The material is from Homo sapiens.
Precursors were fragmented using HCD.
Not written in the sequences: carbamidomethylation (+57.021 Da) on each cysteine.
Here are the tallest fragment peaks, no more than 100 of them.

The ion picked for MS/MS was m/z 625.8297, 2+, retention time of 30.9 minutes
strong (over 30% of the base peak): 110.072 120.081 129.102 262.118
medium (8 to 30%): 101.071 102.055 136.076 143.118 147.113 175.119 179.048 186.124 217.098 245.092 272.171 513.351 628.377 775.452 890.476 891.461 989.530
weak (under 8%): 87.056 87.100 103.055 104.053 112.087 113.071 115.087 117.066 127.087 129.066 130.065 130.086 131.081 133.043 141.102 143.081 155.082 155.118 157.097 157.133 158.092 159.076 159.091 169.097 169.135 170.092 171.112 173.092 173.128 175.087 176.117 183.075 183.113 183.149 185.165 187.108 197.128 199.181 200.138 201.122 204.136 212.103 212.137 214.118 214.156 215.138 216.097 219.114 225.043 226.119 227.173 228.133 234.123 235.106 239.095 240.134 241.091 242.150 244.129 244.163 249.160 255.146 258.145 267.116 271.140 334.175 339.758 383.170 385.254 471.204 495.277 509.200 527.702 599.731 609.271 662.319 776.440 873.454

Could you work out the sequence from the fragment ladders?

Precursor m/z 625.8297, charge 2+, neutral mass 1249.645 Da.

The y-ion series, read from the C-terminus, with a start of 19.018 (water plus a proton):
y1 175.119: +156.101 = R
y2 272.171: +97.052 = P
y3 385.254: +113.083 = L/I
y4 513.351: +128.097 = K
y5 628.377: +115.026 = D
y6 775.452: +147.075 = F
y7 890.476: +115.024 = D
y8 989.530: +99.054 = V
Intact peptide (MH+) less the final y ion: 261.12 = possibly F + N (order not shown)

These singly charged ions give only part of the sequence: <gap 261.12>VDFDKLPR. I and L are not distinguished.

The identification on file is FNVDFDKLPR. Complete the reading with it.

The gap of 261.12 is FN, calculated 261.111.
The peptide's calculated mass is 1249.646 Da.

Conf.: firm
Annotation:
87.06	imm N
112.09	imm R-NH3
120.08	imm F
158.09	y1-NH3
175.12	y1
234.12	a2
245.09	b2-NH3
255.15	y2-NH3
262.12	b2
272.17	y2
385.25	y3
495.28	y8²⁺
513.35	y4
628.38	y5
775.45	y6
873.45	y7-NH3
890.48	y7
989.53	y8